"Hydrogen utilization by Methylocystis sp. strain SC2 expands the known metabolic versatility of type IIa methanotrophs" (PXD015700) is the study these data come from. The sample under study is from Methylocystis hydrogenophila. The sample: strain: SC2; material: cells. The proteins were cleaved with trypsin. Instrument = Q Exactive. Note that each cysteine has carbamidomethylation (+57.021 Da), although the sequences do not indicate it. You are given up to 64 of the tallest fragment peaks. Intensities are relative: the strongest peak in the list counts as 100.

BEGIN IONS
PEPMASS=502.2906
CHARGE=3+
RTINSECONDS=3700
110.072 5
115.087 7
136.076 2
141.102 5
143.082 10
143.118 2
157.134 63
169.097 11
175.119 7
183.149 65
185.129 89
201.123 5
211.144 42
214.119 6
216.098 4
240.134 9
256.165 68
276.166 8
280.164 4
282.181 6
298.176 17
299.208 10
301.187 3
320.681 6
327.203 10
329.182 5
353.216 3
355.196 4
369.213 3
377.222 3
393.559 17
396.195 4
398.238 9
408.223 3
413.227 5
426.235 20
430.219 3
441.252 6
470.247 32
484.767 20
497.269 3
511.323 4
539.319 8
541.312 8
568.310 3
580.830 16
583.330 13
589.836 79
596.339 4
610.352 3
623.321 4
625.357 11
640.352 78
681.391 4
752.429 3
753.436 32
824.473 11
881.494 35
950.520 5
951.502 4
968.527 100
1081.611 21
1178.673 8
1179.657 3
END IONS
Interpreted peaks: 175.119 -> y1, 276.166 -> y2, 413.227 -> y3, 470.247 -> y4, 583.330 -> y5, 640.352 -> y6, 320.681 -> y6²⁺, 753.436 -> y7, 377.222 -> y7²⁺, 824.473 -> y8, 881.494 -> y9, 441.252 -> y9²⁺, 968.527 -> y10, 484.767 -> y10²⁺, 1081.611 -> y11, 541.312 -> y11²⁺, 1178.673 -> y12, 589.836 -> y12²⁺, 625.357 -> y13²⁺, 185.129 -> b2, 256.165 -> b3, 327.203 -> b4, 681.391 -> b8, 752.429 -> b9, 396.195 -> y3-NH3, 623.321 -> y6-NH3, 950.520 -> y10-H2O, 951.502 -> y10-NH3, 580.830 -> y12-H2O²⁺, 157.134 -> a2, 299.208 -> a4, 115.087 -> int AA-CO, 141.102 -> int AP-CO, 143.082 -> int AA, 169.097 -> int AP, 183.149 -> int PL-CO, 201.123 -> int LS, 211.144 -> int PL, 214.119 -> int AAA, 216.098 -> int SGA, 240.134 -> int AAP, 280.164 -> int PLS-H2O, 282.181 -> int APL, 298.176 -> int PLS, 329.182 -> int LSGA, 353.216 -> int AAPL, 355.196 -> int PLSG, 369.213 -> int APLS, 426.235 -> int PLSGA, 539.319 -> int PLSGAI, 110.072 -> immonium H
Putative peptide: LAAAPLSGAIGIGHTR
P(correct): 99%
Elemental formula: C66H113N21O19 | Calculated mass: 1503.8522 Da | Precursor mass error: -1.5 ppm | Explained intensity: 94% | Bond coverage: 14 of 15 | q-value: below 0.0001 | Residues the ladder does not order: L1-A2